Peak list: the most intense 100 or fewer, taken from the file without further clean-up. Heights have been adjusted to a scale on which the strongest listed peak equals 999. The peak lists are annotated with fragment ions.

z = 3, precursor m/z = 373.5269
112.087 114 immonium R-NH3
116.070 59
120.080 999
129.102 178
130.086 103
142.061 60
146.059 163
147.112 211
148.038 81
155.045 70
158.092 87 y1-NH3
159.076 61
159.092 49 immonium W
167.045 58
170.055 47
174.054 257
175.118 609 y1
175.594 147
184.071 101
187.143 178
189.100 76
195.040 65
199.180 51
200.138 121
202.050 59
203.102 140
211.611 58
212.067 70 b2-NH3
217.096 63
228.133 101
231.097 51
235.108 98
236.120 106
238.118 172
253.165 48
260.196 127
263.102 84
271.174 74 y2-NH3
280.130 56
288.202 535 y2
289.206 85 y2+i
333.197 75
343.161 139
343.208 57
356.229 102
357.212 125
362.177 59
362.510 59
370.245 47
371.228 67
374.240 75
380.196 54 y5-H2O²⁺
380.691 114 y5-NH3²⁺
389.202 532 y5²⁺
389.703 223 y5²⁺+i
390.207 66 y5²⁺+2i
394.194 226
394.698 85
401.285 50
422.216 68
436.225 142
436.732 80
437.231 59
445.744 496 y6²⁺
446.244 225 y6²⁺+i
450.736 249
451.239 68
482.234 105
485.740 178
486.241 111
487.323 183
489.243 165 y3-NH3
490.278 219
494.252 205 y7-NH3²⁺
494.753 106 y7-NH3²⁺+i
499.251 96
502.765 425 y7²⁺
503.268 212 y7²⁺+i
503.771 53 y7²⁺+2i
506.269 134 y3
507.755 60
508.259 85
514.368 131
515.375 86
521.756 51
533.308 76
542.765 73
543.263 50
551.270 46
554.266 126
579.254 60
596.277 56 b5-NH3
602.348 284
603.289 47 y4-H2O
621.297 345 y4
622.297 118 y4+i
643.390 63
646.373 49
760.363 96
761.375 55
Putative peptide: NNLRDW[Dioxidation]LR
P(correct): 90%
Mods: dioxidation on W6 | Molecular formula: C47H75N17O15 | Calculated monoisotopic mass: 1117.5629 Da | Precursor mass error: -3.6 ppm | Bonds covered: 7 of 7 | Observed mass: 1117.559 Da | Order not fixed by the main ion series: none

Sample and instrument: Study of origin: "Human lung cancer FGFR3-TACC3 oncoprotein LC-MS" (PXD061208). Biological source: Homo sapiens. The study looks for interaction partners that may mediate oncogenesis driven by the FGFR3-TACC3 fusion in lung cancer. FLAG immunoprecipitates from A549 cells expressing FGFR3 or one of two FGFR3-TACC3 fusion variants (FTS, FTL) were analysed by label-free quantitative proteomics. Digested with trypsin. Instrument = Orbitrap Exploris 480; fragmentation = HCD.